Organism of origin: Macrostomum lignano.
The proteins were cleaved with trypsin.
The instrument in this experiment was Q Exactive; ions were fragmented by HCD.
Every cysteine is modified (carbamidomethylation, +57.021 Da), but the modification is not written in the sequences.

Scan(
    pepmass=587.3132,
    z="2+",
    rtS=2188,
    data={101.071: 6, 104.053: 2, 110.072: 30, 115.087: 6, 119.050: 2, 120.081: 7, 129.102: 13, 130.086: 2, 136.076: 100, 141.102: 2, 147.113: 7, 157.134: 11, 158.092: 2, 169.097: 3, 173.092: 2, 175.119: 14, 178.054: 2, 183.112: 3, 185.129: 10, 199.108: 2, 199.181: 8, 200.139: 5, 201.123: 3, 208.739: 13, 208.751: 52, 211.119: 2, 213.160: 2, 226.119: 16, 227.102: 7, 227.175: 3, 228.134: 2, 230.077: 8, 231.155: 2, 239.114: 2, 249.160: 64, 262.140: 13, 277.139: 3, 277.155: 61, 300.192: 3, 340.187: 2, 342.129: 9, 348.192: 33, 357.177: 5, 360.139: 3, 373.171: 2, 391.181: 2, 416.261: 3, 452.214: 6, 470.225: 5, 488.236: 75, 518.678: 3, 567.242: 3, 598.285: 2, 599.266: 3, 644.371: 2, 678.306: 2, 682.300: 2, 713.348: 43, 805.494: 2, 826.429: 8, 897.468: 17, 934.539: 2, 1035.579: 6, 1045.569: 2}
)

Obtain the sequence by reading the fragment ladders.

From precursor m/z 587.3132 and charge 2+, the neutral mass comes to 1172.612 Da.

y series, reading in from the C-terminus, initial value water plus a proton (19.018):
y1 147.113: +128.095 = K
y2 262.140: +115.027 = D
y3 391.181: +129.041 = E
y4 488.236: +97.055 = P
y6 713.348: +225.112 = a gap (could be P + Q, in either order)
y7 826.429: +113.081 = L/I
y8 897.468: +71.039 = A
From the final y ion to the full peptide (MH+): 276.15 = a gap (could be L/I + Y, in either order)

For the b series, read from the N-terminus and start from a proton (1.007):
b2 277.155: +276.148 = a gap (could be L/I + Y, in either order)
b3 348.192: +71.037 = A

From these steps alone: [276.148 Da]AL[225.112 Da]PEDK. Any L could be I.

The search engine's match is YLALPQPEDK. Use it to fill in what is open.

- YL: calculated 276.147, observed 276.148
- PQ: calculated 225.111, observed 225.112
Its calculated mass is 1172.608 Da, and the precursor gives 1172.612.

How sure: secure
Fragment annotation: 136.08: imm. Y, 488.24: y4, 249.16: a2, 277.16: b2, 713.35: y6, 348.19: b3, 897.47: y8, 226.12: int(PQ), 262.14: y2, 129.10: y1-H2O, 157.13: int(LA-CO), 185.13: int(LA), 342.13: int(PED), 826.43: y7, 147.11: y1, 227.10: int(PE), 452.21: int(PQPE), 101.07: imm. Q, 357.18: y6++, 470.23: y4-H2O, 567.24: int(PQPED), 599.27: y5-NH3, 391.18: y3, 373.17: y3-H2O, 130.09: y1-NH3, 598.29: y5-H2O, 199.11: int(PE-CO)